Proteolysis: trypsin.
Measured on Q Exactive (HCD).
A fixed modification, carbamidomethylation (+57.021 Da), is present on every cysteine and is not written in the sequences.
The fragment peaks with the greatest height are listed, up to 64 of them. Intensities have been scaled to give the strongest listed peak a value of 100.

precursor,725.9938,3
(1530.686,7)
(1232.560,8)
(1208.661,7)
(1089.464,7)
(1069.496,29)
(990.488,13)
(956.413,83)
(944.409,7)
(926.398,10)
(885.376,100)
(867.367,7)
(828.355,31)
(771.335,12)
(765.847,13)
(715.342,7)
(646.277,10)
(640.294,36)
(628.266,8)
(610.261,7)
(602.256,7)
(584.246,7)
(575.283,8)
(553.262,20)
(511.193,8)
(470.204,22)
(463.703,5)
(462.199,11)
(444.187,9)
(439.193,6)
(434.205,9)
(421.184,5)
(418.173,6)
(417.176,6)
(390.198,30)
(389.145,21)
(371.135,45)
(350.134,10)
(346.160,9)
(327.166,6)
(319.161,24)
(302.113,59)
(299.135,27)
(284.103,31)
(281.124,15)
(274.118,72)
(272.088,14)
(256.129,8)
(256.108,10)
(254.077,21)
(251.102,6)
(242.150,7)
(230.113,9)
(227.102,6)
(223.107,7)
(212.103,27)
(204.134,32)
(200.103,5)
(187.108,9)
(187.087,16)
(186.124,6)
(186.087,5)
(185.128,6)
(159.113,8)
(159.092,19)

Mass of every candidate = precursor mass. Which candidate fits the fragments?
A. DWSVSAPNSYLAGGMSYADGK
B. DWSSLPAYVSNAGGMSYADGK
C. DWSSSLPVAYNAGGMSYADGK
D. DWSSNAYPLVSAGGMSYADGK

Answer: A
Matched ions (b and y): 17 for A, 11 for B, 11 for C and 11 for D.

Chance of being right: 99%
Fragment annotation:
159.092,imm. W
185.128,LA internal
186.087,AGG internal
186.124,y2-H2O
187.087,y4-NH3²⁺
187.108,y2-NH3
204.134,y2
212.103,PN internal
223.107,SY-CO internal
242.150,LAG internal
251.102,SY internal
256.129,SAP internal
274.118,a2
281.124,PNS-H2O internal
284.103,b2-H2O
299.135,PNS internal
302.113,b2
319.161,y3
350.134,YAD internal
371.135,b3-H2O
389.145,b3
390.198,y4
462.199,PNSY internal
470.204,b4-H2O
553.262,y5
575.283,PNSYL internal
628.266,b6-H2O
640.294,y6
646.277,b6
765.847,y15²⁺
771.335,y7
828.355,y8
867.367,y9-H2O
885.376,y9
926.398,b9-H2O
944.409,b9
956.413,y10
1069.496,y11
1089.464,b10-H2O
1232.560,y12
1530.686,y15